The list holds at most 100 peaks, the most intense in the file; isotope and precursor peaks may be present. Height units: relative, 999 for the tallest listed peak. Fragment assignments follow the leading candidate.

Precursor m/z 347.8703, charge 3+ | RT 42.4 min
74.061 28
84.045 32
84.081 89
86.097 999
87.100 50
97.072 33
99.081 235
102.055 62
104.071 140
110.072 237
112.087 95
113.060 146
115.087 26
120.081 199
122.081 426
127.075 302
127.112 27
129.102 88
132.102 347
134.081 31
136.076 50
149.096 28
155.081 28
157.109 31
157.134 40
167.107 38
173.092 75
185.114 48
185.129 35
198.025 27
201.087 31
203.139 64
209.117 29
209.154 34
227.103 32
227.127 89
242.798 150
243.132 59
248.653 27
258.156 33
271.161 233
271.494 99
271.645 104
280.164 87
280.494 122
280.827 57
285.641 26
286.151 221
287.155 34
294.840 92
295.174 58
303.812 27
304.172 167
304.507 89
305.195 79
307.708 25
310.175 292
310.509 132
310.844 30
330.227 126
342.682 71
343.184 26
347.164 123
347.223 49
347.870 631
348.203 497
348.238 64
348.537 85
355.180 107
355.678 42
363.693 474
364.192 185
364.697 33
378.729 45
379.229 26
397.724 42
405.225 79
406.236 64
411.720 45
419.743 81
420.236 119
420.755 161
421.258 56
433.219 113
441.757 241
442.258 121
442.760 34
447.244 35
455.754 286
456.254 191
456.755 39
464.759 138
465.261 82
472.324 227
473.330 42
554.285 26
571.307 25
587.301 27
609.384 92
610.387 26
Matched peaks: y1 +L = 132.102, y2 +A = 203.139, y4 +RI = 472.324, y5 +H = 609.384, y5++ = 305.195, y6++ +F = 378.729, b2 +RE = 286.151, b3 +F = 433.219, b4++ +H = 285.641, b5++ +R = 363.693, b6++ +I = 420.236, b7++ +A = 455.754, y2-H2O = 185.129, b5-NH3++ = 355.180, b6-NH3++ = 411.720, b7-NH3++ = 447.244, a2 = 258.156, a3 = 405.225, precursor+++ = 347.870, Imm-E-H2O = 84.045, Imm-L/I = 86.097, Imm-E = 102.055, Imm-H = 110.072, Imm-R-NH3 = 112.087, Imm-F = 120.081, Imm-L/I iso1 = 87.100, b2 iso1 = 287.155, precursor+++ iso1 = 348.203, precursor+++ iso2 = 348.537, b5-NH3++ iso1 = 355.678, b5++ iso1 = 364.192, b5++ iso2 = 364.697, y6++ iso1 = 379.229, b7++ iso1 = 456.254, b7++ iso2 = 456.755, y4 iso1 = 473.330, y5 iso1 = 610.387
Candidate peptides:
- REFHRIAL, probability 99%
Calculated monoisotopic mass: 1040.5879 Da | Explained intensity: 52% | Cleavages seen: 6 of 7 | Taxon: Homo sapiens

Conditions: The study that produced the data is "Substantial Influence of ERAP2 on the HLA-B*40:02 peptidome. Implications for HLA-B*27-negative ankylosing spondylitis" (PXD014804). This sample is of Homo sapiens origin. Conditions of this sample: strain: HMy2.C1R transfected with HLA-B*40:02; material: B lymphoblastoid cells; extract: HLA class I-bound peptides (W6/32 immunoaffinity, acid elution). Take into account that no protease digestion was applied to these peptides. Fragmentation by HCD; spectra measured on Q Exactive.